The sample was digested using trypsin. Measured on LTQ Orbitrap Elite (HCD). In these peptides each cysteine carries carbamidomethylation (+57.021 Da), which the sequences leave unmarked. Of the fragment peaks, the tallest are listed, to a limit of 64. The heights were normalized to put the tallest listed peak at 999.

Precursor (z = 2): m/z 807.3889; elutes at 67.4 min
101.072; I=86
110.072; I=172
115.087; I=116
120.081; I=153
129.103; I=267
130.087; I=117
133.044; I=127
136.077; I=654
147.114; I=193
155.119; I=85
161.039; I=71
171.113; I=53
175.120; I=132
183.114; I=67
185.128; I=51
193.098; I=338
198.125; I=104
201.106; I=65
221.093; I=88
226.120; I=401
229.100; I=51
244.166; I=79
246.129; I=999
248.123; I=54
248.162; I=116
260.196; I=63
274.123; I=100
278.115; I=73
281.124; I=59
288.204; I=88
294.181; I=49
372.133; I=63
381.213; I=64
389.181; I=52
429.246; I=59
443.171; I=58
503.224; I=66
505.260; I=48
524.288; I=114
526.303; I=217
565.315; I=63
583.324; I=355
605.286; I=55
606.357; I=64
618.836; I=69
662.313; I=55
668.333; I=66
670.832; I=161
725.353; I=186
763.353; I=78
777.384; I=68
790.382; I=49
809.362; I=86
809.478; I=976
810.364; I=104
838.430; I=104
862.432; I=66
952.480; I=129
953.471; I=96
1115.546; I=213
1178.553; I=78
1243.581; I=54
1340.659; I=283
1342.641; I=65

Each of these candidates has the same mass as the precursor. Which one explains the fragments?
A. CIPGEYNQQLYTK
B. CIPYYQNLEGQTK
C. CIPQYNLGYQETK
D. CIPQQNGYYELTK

Candidate C, CIPQYNLGYQETK.

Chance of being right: 99%
Ions assigned: 101.07 Imm-Q, 129.10 y1-H2O, 130.09 y1-NH3, 133.04 a1, 136.08 Imm-Y, 147.11 y1, 246.13 a2, 248.16 y2, 274.12 b2, 503.22 PQYN internal, 505.26 y4, 662.31 y11-NH3^2, 668.33 y5, 670.83 y11^2, 725.35 y6, 838.43 y7, 952.48 y8, 1115.55 y9, 1340.66 y11